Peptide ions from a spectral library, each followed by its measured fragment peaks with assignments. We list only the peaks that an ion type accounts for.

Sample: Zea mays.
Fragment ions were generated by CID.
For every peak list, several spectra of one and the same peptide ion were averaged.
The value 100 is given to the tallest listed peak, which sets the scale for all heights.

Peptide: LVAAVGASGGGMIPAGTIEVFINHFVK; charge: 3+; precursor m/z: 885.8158
284.191: 40 b3, 355.227: 80 b4, 426.300: 34 a5, 454.296: 51 b5, 511.313: 21 b6
582.352: 42 b7, 644.344: 26 y5, 757.426: 28 y6, 786.422: 100 y14^2+, 840.446: 35 b11
842.965: 38 y15^2+, 904.491: 53 y7, 971.482: 36 b12, 994.014: 31 y19^2+, 994.511: 41 y19^2+ isotope
1003.560: 24 y8, 1037.528: 40 y20^2+, 1101.556: 69 y22^2+, 1132.608: 31 y9
Chance of being right: 99%

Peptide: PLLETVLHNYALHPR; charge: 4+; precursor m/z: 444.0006
272.167: 34 y2, 344.177: 32 internal LET, 409.220: 26 y3, 453.266: 18 b4, 504.253: 23 y8^2+
522.308: 32 y4, 536.301: 20 b5-H2O, 593.344: 39 y5, 660.854: 30 y11^2+, 716.367: 29 y12-H2O^2+
725.377: 35 y12^2+, 756.403: 58 y6, 870.448: 100 y7, 1007.503: 37 y8, 1120.591: 10 y9
Chance of being right: 99%